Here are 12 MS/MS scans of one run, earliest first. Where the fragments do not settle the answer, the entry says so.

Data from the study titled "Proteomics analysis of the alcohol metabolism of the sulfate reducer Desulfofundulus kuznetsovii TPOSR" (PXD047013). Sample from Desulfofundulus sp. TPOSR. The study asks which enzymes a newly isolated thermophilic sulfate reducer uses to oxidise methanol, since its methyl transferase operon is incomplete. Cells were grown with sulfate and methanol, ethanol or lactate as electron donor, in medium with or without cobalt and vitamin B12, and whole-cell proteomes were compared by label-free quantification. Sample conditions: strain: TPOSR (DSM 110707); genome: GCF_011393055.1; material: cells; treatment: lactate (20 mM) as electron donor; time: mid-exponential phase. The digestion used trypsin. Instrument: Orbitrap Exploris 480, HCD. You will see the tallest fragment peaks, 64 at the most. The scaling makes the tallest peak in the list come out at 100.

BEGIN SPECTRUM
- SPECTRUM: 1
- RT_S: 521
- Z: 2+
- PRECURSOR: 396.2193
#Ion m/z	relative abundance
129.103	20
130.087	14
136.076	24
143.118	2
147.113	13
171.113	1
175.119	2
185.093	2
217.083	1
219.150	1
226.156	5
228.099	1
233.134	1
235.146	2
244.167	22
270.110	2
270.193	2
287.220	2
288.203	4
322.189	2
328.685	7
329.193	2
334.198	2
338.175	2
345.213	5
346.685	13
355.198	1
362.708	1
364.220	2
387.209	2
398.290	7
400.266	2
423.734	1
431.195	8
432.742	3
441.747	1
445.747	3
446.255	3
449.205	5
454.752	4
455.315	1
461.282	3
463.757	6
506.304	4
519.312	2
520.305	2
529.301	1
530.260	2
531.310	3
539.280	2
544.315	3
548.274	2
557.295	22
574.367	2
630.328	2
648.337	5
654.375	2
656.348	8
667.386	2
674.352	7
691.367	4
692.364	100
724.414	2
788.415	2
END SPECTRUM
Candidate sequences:
- VYT(-h2o)TTPK | 70%
- VYTT(-h2o)TPK | 15%
These differ only in where the modification sits.
Precursor neutral mass: 790.424 Da
Ion assignments under the best match:
m/z 147.11: y1+ +K
m/z 244.17: y2+ +P
m/z 345.21: y3+ +T
m/z 529.30: y5+ +T(-h2o)T
m/z 692.36: y6+ +Y
m/z 346.69: y6++
m/z 548.27: b5+
m/z 129.10: y1-H2O+
m/z 130.09: y1-NH3+
m/z 226.16: y2-H2O+
m/z 674.35: y6-H2O+
m/z 338.18: y6-NH3++
m/z 530.26: b5-H2O+
m/z 235.15: a2+
m/z 185.09: int. T(-h2o)T
m/z 449.21: int. YT(-h2o)TT
m/z 136.08: Y immonium

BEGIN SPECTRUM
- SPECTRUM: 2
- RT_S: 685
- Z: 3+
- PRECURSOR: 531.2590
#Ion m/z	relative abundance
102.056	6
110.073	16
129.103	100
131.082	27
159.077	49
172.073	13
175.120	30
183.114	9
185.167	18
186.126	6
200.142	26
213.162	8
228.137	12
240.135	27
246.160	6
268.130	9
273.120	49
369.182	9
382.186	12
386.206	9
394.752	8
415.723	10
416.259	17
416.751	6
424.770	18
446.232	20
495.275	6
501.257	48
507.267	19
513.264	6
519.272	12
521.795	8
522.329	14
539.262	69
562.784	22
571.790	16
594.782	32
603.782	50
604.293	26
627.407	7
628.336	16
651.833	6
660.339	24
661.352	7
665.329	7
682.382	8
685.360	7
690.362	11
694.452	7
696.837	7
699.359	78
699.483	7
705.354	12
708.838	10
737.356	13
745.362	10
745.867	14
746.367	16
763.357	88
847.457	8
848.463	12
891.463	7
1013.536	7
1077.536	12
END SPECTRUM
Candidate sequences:
- TGNLEGEKPM(ox)W(ox)AAR | 70%
Precursor neutral mass: 1590.755 Da
Ion assignments:
m/z 175.12: y1+ +R
m/z 246.16: y2+ +A
m/z 519.27: y4+ +W(ox)A
m/z 763.36: y6+ +PM(ox)
m/z 382.19: y6++
m/z 891.46: y7+ +K
m/z 446.23: y7++
m/z 1077.54: y9+ +GE
m/z 539.26: y9++
m/z 603.78: y10++ +E
m/z 660.34: y11++ +L
m/z 745.87: y13++ +GN
m/z 159.08: b2+ +TG
m/z 273.12: b3+ +N
m/z 386.21: b4+ +L
m/z 501.26: y4-H2O+
m/z 699.36: y6-CH4SO+
m/z 507.27: y9-CH4SO++
m/z 571.79: y10-CH4SO++
m/z 594.78: y10-H2O++
m/z 708.84: y12-NH3++
m/z 737.36: y13-NH3++
m/z 369.18: b4-NH3+
m/z 131.08: a2+
m/z 172.07: int. GN
m/z 200.14: int. NL-CO
m/z 228.14: int. NL
m/z 102.06: E immonium
m/z 746.37: y13++ isotope

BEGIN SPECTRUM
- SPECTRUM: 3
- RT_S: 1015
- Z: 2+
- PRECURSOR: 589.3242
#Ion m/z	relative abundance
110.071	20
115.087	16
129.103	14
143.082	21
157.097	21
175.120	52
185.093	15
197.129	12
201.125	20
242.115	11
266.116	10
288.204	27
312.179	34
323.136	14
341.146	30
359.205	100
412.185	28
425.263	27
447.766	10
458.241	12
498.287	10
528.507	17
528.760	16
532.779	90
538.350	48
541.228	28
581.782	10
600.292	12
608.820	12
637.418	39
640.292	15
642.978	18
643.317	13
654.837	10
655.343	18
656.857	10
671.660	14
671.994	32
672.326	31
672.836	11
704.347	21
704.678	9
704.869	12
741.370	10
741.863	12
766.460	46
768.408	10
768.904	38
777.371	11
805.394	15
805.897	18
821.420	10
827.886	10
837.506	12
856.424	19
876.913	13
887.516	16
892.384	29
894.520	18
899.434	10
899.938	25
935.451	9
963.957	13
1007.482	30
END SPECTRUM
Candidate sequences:
- E(-h2o)ATGAEVLIHR | 80%
- EAT(-h2o)GAEVLIHR | 5%
These differ only in where the modification sits.
Precursor neutral mass: 1176.634 Da
Ion assignments under the best match:
m/z 175.12: y1+ +R
m/z 312.18: y2+ +H
m/z 425.26: y3+ +I
m/z 538.35: y4+ +L
m/z 637.42: y5+ +V
m/z 766.46: y6+ +E
m/z 837.51: y7+ +A
m/z 894.52: y8+ +G
m/z 447.77: y8++
m/z 498.29: y9++ +T
m/z 341.15: b4+
m/z 412.19: b5+ +A
m/z 541.23: b6+ +E
m/z 640.29: b7+ +V
m/z 266.12: b3-H2O+
m/z 323.14: b4-H2O+
m/z 110.07: H immonium

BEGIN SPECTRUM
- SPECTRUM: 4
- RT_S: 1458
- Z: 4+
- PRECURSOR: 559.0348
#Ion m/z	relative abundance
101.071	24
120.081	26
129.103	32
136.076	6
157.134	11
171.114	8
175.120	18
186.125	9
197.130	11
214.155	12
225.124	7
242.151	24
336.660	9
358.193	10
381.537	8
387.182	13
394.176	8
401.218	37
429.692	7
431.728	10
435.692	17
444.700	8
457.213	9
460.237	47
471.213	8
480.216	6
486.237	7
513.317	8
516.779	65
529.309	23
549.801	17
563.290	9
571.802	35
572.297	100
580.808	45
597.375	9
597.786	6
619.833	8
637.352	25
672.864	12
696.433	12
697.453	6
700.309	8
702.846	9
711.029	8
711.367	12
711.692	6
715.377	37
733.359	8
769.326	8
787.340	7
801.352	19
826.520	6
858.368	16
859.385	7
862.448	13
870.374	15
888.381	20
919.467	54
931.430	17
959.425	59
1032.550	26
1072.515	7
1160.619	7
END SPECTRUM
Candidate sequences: unknown
Precursor neutral mass: 2232.110 Da

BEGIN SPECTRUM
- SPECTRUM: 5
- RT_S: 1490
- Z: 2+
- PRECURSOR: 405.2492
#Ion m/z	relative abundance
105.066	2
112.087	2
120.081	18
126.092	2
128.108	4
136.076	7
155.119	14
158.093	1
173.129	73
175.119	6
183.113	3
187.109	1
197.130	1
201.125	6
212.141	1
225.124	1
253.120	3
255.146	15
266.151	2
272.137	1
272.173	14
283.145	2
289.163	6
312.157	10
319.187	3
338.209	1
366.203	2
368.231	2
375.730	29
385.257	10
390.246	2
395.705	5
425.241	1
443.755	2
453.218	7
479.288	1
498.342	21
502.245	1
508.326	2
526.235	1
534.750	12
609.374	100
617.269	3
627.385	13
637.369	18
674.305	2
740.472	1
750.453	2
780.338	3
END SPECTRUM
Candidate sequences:
- SIE(-h2o)LLPR | 60%
- S(-h2o)IELLPR | 25%
These differ only in where the modification sits.
Precursor neutral mass: 808.484 Da
Ion assignments under the best match:
m/z 175.12: y1+ +R
m/z 272.17: y2+ +P
m/z 385.26: y3+ +L
m/z 498.34: y4+ +L
m/z 609.37: y5+ +E(-h2o)
m/z 201.13: b2+ +SI
m/z 312.16: b3+ +E(-h2o)
m/z 425.24: b4+ +L
m/z 158.09: y1-NH3+
m/z 255.15: y2-NH3+
m/z 368.23: y3-NH3+
m/z 183.11: b2-H2O+
m/z 173.13: a2+
m/z 197.13: int. IE(-h2o)-CO
m/z 225.12: int. IE(-h2o)
m/z 338.21: int. IE(-h2o)L
m/z 112.09: R-NH3 immonium

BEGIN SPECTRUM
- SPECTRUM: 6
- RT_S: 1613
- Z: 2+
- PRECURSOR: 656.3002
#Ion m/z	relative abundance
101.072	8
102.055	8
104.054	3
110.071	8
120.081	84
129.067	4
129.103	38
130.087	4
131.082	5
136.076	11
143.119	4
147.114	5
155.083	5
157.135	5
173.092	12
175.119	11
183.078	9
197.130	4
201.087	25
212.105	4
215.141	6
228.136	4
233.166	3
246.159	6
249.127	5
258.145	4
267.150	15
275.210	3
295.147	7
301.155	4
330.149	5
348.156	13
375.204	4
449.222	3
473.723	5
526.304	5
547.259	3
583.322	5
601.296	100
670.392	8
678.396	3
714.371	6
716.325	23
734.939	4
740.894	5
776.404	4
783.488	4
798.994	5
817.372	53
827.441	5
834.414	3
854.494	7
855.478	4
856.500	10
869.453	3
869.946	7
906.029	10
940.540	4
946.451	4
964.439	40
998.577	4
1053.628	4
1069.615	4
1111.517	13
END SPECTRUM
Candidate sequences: not identified
Precursor neutral mass: 1310.586 Da

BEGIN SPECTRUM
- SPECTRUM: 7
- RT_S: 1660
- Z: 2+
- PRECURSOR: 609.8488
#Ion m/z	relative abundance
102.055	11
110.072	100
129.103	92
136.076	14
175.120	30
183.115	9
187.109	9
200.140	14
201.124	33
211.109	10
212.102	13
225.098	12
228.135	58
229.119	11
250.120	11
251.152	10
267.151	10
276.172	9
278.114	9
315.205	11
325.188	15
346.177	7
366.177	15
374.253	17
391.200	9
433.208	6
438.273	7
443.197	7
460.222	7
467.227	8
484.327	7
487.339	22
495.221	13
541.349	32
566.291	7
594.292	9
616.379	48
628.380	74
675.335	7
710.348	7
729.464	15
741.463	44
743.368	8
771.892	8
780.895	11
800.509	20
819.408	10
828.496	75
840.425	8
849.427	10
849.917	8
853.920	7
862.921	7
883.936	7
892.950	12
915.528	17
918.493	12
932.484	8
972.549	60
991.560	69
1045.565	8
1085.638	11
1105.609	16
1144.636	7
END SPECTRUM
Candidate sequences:
- INYSLSGPVLR | 99%
Theoretical neutral mass: 1217.6768 Da; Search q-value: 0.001; Precursor neutral mass: 1217.683 Da; Residues the ladder does not order: P8-L10
Ion assignments:
m/z 175.12: y1+ +R
m/z 484.33: y4+ +PVL
m/z 541.35: y5+ +G
m/z 628.38: y6+ +S
m/z 741.46: y7+ +L
m/z 828.50: y8+ +S
m/z 991.56: y9+ +Y
m/z 1105.61: y10+ +N
m/z 228.14: b2+ +IN
m/z 391.20: b3+ +Y
m/z 211.11: b2-NH3+
m/z 460.22: b4-H2O+
m/z 200.14: a2+
m/z 136.08: Y immonium

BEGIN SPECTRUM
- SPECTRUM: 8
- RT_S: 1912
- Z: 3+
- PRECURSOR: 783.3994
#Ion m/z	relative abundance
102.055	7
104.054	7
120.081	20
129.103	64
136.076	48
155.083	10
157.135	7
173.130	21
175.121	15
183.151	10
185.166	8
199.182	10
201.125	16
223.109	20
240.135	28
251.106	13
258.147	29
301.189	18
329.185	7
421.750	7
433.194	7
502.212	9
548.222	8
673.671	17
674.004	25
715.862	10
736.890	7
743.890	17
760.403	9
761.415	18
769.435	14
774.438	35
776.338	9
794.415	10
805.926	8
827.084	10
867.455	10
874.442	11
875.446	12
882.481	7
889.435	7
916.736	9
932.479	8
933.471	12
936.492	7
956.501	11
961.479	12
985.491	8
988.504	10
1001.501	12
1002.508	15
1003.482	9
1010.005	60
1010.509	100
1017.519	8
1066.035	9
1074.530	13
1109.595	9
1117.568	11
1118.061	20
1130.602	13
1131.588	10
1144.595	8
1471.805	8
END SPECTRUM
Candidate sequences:
- ISGAPGMFDVQ(deam)IKQNGNLATER picked at isotope +1 | 75%
- ISGAPGMFDVQIKQN(deam)GNLATER picked at isotope +1 | 5%
Precursor neutral mass: 2347.176 Da (M+1 peak)
Ion assignments under the best match:
m/z 175.12: y1+ +R
m/z 760.40: y7+
m/z 874.44: y8+ +N
m/z 1002.51: y9+ +Q
m/z 1130.60: y10+ +K
m/z 1471.81: y13+ +VQ(deam)I
m/z 867.46: y15++ +FD
m/z 961.48: y17++ +GM
m/z 1010.01: y18++ +P
m/z 1117.57: y21++ +SGA
m/z 201.13: b2+ +IS
m/z 258.15: b3+ +G
m/z 329.19: b4+ +A
m/z 985.49: y9-NH3+
m/z 1001.50: y18-NH3++
m/z 240.14: b3-H2O+
m/z 173.13: a2+
m/z 301.19: a4+
m/z 433.19: int. PGMF
m/z 548.22: int. PGMFD
m/z 102.06: E immonium
m/z 104.05: M immonium
m/z 120.08: F immonium
m/z 875.45: y8+ isotope
m/z 1010.51: y18++ isotope
m/z 1118.06: y21++ isotope

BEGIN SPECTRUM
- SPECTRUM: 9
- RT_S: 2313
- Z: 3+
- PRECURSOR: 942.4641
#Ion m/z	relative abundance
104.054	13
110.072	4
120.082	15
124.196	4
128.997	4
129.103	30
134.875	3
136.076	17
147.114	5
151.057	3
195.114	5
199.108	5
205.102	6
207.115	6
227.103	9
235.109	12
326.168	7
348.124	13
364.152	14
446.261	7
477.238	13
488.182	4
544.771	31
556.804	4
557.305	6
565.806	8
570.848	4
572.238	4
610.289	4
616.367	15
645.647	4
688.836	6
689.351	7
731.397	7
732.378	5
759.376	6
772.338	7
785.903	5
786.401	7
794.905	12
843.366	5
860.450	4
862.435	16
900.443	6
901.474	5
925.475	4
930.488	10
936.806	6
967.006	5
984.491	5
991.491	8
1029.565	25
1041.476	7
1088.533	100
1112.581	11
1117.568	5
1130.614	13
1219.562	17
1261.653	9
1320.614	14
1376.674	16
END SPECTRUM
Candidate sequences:
- YAELKPDIVTMDITM(ox)PEMDGIEAVK | 50%
- YAELKPDIVTM(ox)DITMPEMDGIEAVK | 45%
These differ only in where the modification sits.
Precursor neutral mass: 2824.370 Da
Ion assignments under the best match:
m/z 147.11: y1+ +K
m/z 446.26: y4+ +EAV
m/z 616.37: y6+ +GI
m/z 731.40: y7+ +D
m/z 862.44: y8+ +M
m/z 991.49: y9+ +E
m/z 1088.53: y10+ +P
m/z 544.77: y10++
m/z 235.11: b2+ +YA
m/z 364.15: b3+ +E
m/z 477.24: b4+ +L
m/z 930.49: b8+
m/z 1029.57: b9+ +V
m/z 1130.61: b10+ +T
m/z 565.81: b10++
m/z 1261.65: b11+ +M
m/z 1376.67: b12+ +D
m/z 688.84: b12++
m/z 129.10: y1-H2O+
m/z 556.80: b10-H2O++
m/z 557.31: b10-NH3++
m/z 207.12: a2+
m/z 199.11: int. PE-CO
m/z 227.10: int. PE
m/z 348.12: int. TMD
m/z 104.05: M immonium
m/z 136.08: Y immonium

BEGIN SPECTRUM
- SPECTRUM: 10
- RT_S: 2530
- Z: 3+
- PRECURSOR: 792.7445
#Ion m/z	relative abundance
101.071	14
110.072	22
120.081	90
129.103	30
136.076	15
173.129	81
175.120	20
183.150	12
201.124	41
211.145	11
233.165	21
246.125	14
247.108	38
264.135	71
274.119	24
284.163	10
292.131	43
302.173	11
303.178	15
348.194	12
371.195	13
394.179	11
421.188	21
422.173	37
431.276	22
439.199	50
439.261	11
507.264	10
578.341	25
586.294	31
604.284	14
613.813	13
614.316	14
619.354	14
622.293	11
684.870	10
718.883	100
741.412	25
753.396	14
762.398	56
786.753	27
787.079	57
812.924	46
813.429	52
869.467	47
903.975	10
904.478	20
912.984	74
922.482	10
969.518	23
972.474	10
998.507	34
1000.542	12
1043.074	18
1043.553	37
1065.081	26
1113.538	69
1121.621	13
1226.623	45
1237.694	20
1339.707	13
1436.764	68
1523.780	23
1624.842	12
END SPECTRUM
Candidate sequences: no peptide assigned
Precursor neutral mass: 2375.212 Da

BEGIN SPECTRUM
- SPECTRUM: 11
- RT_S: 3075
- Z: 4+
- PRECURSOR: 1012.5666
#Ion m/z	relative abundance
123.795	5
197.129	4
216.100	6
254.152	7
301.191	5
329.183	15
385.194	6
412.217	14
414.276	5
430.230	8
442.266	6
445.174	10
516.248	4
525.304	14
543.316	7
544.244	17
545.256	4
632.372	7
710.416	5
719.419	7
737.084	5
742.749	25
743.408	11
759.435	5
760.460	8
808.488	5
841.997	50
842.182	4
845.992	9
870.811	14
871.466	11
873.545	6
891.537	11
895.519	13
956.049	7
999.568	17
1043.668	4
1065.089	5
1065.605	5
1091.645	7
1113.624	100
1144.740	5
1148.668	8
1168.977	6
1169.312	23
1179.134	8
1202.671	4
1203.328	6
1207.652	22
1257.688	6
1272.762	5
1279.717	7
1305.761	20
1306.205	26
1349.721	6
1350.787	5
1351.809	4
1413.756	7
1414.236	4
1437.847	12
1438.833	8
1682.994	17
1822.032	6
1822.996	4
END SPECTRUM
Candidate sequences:
- ISGALTPVLKELGASPVGMPMSEVPEALQTGIIKGLVSSR(me) | 25%
- ISGALTPVLKELGASPVGMPMSEVPEALQTGIIK(me)GLVSSR | 10%
These differ only in where the modification sits.
Precursor neutral mass: 4046.237 Da
Ion assignments under the best match:
m/z 632.37: y6+
m/z 760.46: y7+ +K
m/z 873.55: y8+ +I
m/z 1043.67: y10+ +GI
m/z 1272.76: y12+ +QT
m/z 1682.99: y16+
m/z 842.00: y16++
m/z 891.54: y17++ +V
m/z 956.05: y18++ +E
m/z 999.57: y19++ +S
m/z 1065.09: y20++ +M
m/z 1113.62: y21++ +P
m/z 742.75: y21+++
m/z 1179.13: y22++ +M
m/z 1207.65: y23++ +G
m/z 870.81: y25+++ +PV
m/z 1168.98: y34+++
m/z 1202.67: y35+++ +T
m/z 329.18: b4+
m/z 442.27: b5+ +L
m/z 543.32: b6+ +T
m/z 1350.79: b14+
m/z 1437.85: b15+ +S
m/z 719.42: b15++
m/z 845.99: b18++ +PVG
m/z 1822.03: b19+ +M
m/z 525.30: b6-H2O+
m/z 1091.65: b11-H2O+
m/z 710.42: b15-H2O++
m/z 759.44: b16-NH3++
m/z 808.49: b17-H2O++
m/z 301.19: a4+
m/z 197.13: int. PV
m/z 216.10: int. SGA
m/z 254.15: int. PVG
m/z 385.19: int. PVGM
m/z 445.17: int. PMSE
m/z 544.24: int. PMSEV
m/z 1169.31: y34+++ isotope

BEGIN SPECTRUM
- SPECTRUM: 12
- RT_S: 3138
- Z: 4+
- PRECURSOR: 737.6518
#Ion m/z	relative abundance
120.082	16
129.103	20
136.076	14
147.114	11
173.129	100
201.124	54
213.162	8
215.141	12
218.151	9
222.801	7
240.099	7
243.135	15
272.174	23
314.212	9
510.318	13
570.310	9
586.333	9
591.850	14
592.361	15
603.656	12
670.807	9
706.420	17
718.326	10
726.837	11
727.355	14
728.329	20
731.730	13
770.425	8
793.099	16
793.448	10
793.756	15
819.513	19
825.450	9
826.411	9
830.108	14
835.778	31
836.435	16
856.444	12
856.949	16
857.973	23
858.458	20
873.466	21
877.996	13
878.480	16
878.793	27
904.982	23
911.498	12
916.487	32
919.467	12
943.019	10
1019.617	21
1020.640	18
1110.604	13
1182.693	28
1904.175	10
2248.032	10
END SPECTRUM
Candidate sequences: unassigned
Precursor neutral mass: 2946.578 Da